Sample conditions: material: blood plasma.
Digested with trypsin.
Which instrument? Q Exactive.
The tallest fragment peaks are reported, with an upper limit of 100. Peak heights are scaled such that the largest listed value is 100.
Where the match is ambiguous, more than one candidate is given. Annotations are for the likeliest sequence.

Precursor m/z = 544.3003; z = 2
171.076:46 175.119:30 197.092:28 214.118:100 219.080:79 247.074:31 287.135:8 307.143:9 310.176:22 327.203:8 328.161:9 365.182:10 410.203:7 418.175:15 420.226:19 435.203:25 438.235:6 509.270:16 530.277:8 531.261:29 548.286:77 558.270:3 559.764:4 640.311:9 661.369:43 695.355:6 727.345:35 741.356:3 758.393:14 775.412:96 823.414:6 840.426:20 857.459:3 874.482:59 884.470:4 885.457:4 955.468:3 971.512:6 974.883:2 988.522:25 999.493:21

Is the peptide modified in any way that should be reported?
No reportable modification.

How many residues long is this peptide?
It has 9 residues.

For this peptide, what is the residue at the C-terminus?
Arginine, i.e. R.

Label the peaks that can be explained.
175.119 y1 +R
435.203 y3 +ME
548.286 y4 +L
661.369 y5 +I
775.412 y6 +N
874.482 y7 +V
988.522 y8 +N
214.118 b2 +VN
287.135 y2-NH3
418.175 y3-NH3
530.277 y4-H2O
531.261 y4-NH3
758.393 y6-NH3
857.459 y7-NH3
197.092 b2-NH3
410.203 b4-NH3
327.203 int(VNI)
328.161 int(NVN)

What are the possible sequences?
VNVNILMER
ID confidence: 99%
Probably mixed in: DMLSMAQYK (2+, m/z 543.75): b2 247.074, y2 310.176, y3 438.235, y4 509.270, y5 640.311, y6 727.345, y7 840.426